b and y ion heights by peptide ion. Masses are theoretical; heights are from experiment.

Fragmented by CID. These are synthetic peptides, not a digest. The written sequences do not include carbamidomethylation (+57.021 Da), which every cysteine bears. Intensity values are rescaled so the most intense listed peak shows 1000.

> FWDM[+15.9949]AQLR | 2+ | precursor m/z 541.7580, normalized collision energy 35
- 749.361;1000 y6
- 334.155;320 b2
- 468.224;130 y7++
- 175.119;110 y1
- 634.334;110 y5
- 449.182;80 b3
- 487.299;80 y4
- 288.203;70 y2
- 416.262;70 y3
- 908.397;50 b7
- 667.254;40 b5
- 795.313;40 b6
- 935.440;40 y7
- 596.217;30 b4

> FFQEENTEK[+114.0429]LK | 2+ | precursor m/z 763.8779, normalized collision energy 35
- 1104.553;1000 y8
- 732.425;920 y5
- 616.810;780 y9++
- 975.511;730 y7
- 846.468;610 y6
- 502.335;470 y3
- 690.825;460 b10++
- 631.377;400 y4
- 681.288;270 b5
- 1232.612;270 y9
- 423.203;260 b3
- 552.245;260 b4
- 1380.643;260 b10
- 1267.559;200 b9
- 295.144;180 b2
- 260.197;170 y2
- 896.378;110 b7
- 1025.421;110 b8
- 795.331;100 b6
- 634.283;40 b9++
- 488.259;30 y7++

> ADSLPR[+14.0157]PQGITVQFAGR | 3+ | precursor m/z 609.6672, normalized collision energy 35
- 720.907;1000 y13++
- 820.965;390 y15++
- 578.305;250 y5
- 525.291;220 b10++
- 778.421;160 y7
- 450.246;140 y4
- 575.814;120 b11++
- 587.322;120 y11++
- 798.431;120 b15++
- 625.349;100 b12++
- 387.187;90 b4
- 777.449;90 y14++
- 677.373;80 y6
- 689.378;80 b13++
- 274.103;60 b3
- 232.140;40 y2
- 303.178;40 y3
- 672.381;40 y12++
- 762.912;40 b14++
- 389.714;30 y7++
- 468.749;30 b9++
- 654.357;30 b6
- 187.071;20 b2
- 289.656;20 y5++
- 339.190;20 y6++
- 440.238;20 b8++
- 474.767;20 y9++
- 538.796;20 y10++
- 826.941;20 b16++
- 878.479;20 y16++
- 879.468;20 b8
- 1049.574;20 b10
- 446.256;10 y8++
- 948.526;10 y9

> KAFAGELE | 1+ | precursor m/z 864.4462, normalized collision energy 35
- 717.393;1000 b7
- 604.309;440 b6
- 665.314;120 y6
- 518.246;110 y5
- 418.245;80 b4
- 736.351;60 y7
- 475.266;50 b5
- 347.208;30 b3
- 447.209;20 y4

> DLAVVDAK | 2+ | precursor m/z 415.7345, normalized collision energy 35
- 602.351;1000 y6
- 229.118;400 b2
- 531.314;380 y5
- 432.245;360 y4
- 300.155;230 b3
- 399.224;230 b4
- 218.150;40 y2
- 333.177;40 y3
- 301.679;30 y6++
- 498.292;30 b5
- 613.319;30 b6

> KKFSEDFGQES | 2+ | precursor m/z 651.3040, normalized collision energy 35
- 598.783;1000 b10++
- 735.367;550 b6
- 811.310;410 y7
- 567.241;330 y5
- 1067.516;280 b9
- 620.340;230 b5
- 882.436;220 b7
- 534.261;210 b9++
- 470.232;90 b8++
- 939.457;90 b8
- 587.257;80 y10++
- 404.266;70 b3
- 1173.506;70 y10
- 235.092;60 y2
- 1045.411;60 y9
- 898.342;50 y8
- 682.268;40 y6
- 257.197;30 b2
- 420.173;30 y4
- 491.298;30 b4
- 363.151;20 y3
- 368.187;20 b6++
- 441.721;20 b7++

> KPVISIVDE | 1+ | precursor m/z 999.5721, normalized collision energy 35
- 852.519;1000 b8
- 737.492;890 b7
- 638.424;580 b6
- 438.307;160 b4
- 525.340;80 b5
- 871.477;80 y8
- 325.223;40 b3
- 675.356;40 y6
- 774.424;30 y7

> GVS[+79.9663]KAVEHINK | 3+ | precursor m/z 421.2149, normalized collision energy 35
- 553.274;1000 y9++
- 256.153;920 y4++
- 370.208;870 y6++
- 469.775;790 y8++
- 374.240;770 y3
- 511.299;730 y4
- 405.727;710 y7++
- 558.266;660 b10++
- 311.652;470 b6++
- 523.228;470 b5
- 320.674;460 y5++
- 444.702;390 b8++
- 226.599;350 b4++
- 501.244;300 b9++
- 157.097;290 b2
- 452.190;290 b4
- 261.156;280 y2
- 324.096;270 b3
- 640.341;250 y5
- 147.113;230 y1
- 262.117;130 b5++
- 622.296;130 b6
- 810.447;130 y7
- 751.339;60 b7
- 739.410;50 y6
- 602.808;40 y10++
- 888.398;40 b8
- 131.081;30 y2++
- 187.624;20 y3++